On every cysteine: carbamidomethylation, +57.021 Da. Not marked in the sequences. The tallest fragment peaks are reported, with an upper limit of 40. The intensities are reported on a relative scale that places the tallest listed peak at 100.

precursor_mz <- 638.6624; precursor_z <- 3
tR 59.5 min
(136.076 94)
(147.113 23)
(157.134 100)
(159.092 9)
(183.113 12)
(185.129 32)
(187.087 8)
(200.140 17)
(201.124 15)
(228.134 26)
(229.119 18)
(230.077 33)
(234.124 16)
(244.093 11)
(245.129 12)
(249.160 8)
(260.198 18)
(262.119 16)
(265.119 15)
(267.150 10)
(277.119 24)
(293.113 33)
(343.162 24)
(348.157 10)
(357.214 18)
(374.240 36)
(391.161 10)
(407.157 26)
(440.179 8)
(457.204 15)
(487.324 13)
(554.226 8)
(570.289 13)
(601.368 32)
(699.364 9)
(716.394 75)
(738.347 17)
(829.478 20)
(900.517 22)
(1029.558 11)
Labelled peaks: imm Y 136.08, y1 147.11, a2 157.13, b2 185.13, int. NL-CO 200.14, int. ID-CO 201.12, int. NL 228.13, int. ID 229.12, int. DN 230.08, int. NF-CO 234.12, int. EN 244.09, y2 260.20, int. NF 262.12, int. YE-CO 265.12, int. FE 277.12, int. YE 293.11, int. IDN 343.16, int. FEA 348.16, y3-NH3 357.21, y3 374.24, int. ENF 391.16, int. YEN 407.16, int. DNLN 457.20, y4 487.32, int. YENF 554.23, y5 601.37, y6-NH3 699.36, y6 716.39, b6 738.35, y7 829.48, y8 900.52, y9 1029.56
Call: ALYENFFEAIDNLNLK
Posterior probability: 99%
PTMs: none; Molecular formula: C89H132N20O27; Precursor mass error: +4.3 ppm; Explained intensity: 91%; Bond coverage: 11 of 15; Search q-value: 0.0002; Neutral mass: 1912.965 Da; Stretches of unproven order: A1-L2, Y3-F6

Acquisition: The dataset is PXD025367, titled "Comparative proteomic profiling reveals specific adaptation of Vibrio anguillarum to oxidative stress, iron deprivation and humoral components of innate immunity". Species sampled: Vibrio anguillarum. enzyme=trypsin. The mass spectrometer used was Q Exactive, with HCD as the fragmentation method.